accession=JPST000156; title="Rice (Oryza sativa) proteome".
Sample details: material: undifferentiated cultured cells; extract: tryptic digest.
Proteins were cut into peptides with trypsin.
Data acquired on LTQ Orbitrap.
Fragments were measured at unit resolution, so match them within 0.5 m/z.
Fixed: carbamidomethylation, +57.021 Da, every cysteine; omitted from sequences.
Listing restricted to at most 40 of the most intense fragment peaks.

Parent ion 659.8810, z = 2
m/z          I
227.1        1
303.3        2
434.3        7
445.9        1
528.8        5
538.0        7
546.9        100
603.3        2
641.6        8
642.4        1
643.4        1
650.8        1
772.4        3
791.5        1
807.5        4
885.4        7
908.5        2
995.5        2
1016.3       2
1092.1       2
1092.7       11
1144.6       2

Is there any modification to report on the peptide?
Negative.

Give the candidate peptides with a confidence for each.
LLPSTFLLMQR
Reliability: 0.99

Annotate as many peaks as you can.
227.1: b2, 434.3: y3, 538.0: y9-H2O(2+), 546.9: y9(2+), 641.6: b6-H2O, 772.4: b7, 807.5: y6, 885.4: b8, 1016.3: b9, 1092.7: y9, 1144.6: b10

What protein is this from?
Uncharacterized protein (OsJ_08619, B9F3K8), residues 886 to 896 (not unique: other genes encoding it, 1).

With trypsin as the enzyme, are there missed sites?
None were missed.